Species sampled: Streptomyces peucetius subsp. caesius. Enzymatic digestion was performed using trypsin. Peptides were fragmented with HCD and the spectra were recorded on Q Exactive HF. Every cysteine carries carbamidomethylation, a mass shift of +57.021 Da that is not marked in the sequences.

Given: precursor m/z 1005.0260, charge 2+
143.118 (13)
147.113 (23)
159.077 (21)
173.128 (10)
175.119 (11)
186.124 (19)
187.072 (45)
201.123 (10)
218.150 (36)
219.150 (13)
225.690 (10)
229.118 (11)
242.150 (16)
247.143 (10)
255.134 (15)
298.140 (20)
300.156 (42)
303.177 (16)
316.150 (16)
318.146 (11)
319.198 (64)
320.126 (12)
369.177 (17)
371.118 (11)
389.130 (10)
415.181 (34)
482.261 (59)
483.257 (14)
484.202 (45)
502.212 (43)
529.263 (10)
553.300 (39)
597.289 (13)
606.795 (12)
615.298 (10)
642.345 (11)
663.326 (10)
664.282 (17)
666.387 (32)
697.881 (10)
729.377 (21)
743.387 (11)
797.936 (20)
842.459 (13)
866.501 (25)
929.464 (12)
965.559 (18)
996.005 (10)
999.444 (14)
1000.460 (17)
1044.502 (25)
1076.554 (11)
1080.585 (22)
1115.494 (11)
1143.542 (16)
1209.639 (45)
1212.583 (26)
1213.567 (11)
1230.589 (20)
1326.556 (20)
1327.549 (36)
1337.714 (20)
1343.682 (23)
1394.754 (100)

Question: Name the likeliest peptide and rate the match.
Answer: DALDSIGKEDVSILAYTAK
Est. probability: 99%
Competing matches: none

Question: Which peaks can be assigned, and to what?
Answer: 147.113 y1, 159.077 a2, 186.124 internal GK, 187.072 b2, 201.123 y2-NH3, 218.150 y2, 229.118 internal LD, 298.140 internal LDS-H2O, 300.156 b3, 316.150 internal LDS, 319.198 y3, 415.181 b4, 482.261 y4, 484.202 b5-H2O, 502.212 b5, 553.300 y5, 597.289 b6-H2O, 606.795 b12-H2O²⁺, 615.298 b6, 663.326 b13-H2O²⁺, 666.387 y6, 697.881 y13²⁺, 797.936 y15²⁺, 866.501 y8, 929.464 b9, 965.559 y9, 1080.585 y10, 1143.542 b11, 1209.639 y11, 1212.583 b12-H2O, 1213.567 b12-NH3, 1230.589 b12, 1343.682 b13, 1394.754 y13

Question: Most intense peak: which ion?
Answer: m/z 1394.754 is labelled y13, which refers to the last 13 residues (GKEDVSILAYTAK), charge 1+.

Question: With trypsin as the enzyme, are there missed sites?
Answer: The sequence shows 1: after K8.

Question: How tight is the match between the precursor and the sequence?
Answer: Calculation gives m/z 1005.0255, hence an error of +0.5 ppm.

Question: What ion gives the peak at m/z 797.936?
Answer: You are looking at y15²⁺ at m/z 797.936, which corresponds to the last 15 residues (SIGKEDVSILAYTAK), charge 2+.